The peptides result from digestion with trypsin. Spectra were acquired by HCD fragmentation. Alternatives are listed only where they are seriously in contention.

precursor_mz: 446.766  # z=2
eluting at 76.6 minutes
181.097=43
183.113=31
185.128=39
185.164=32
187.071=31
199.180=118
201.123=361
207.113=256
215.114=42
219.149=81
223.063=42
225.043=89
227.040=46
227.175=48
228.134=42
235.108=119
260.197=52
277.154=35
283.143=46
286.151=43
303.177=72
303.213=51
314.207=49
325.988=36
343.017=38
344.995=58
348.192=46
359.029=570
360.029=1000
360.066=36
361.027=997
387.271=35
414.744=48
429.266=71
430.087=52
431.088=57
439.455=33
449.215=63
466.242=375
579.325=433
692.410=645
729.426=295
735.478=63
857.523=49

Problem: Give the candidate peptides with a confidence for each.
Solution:
1. TVIIYAGR 99%

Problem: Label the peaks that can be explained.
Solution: 183.113 is b2-H2O; 201.123 is b2; 215.114 is y2-NH3; 286.151 is y3-NH3; 303.177 is y3; 314.207 is b3; 348.192 is int(IYA); 449.215 is y4-NH3; 466.242 is y4; 579.325 is y5; 692.410 is y6